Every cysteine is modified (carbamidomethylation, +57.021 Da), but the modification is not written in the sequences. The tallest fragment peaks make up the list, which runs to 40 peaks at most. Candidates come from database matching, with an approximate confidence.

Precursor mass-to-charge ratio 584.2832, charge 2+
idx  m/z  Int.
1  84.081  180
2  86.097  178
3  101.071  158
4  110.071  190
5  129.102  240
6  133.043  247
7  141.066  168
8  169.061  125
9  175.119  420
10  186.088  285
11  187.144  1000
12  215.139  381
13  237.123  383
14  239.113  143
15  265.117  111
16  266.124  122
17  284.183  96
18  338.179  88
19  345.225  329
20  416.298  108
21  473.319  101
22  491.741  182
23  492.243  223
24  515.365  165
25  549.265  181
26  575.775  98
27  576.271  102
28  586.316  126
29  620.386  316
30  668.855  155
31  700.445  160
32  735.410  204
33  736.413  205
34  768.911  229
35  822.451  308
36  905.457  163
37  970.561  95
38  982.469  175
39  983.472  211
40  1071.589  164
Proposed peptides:
1) ANCSDFKGLR (99%)
Modified residues: only the fixed ones | Molecular formula: C48H78N16O16S | Intensity explained: 42% | Bond coverage: 7 of 9 | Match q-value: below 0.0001 | Protein: Cell wall hydrolase (BATR1942_19960, A0ABM5M444) | Position in protein: 43-52 | Organism: Bacillus atrophaeus | Order taken from the database: A1-N2, G8-L9
Ions assigned: 175.12 = y1+, 345.23 = y3+, 620.39 = y5+, 822.45 = y7+, 186.09 = b2+, 133.04 = imm C(cam), 492.24 = y8++ isotope, 983.47 = y8+ isotope, 735.41 = y6+, 491.74 = y8++, 84.08 = imm K-NH3, 86.10 = imm L/I, 982.47 = y8+, 169.06 = b2-NH3+, 473.32 = y4+, 575.78 = parent-NH3++

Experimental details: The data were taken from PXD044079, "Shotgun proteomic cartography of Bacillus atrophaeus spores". organism=Bacillus atrophaeus ATCC 9372. Shotgun proteomics was used to catalogue the proteome of Bacillus atrophaeus spores, a biological indicator used to test decontamination procedures. Four spore protein samples were analysed. Enzymatic digestion was performed using trypsin. The measurements were made on Q Exactive HF.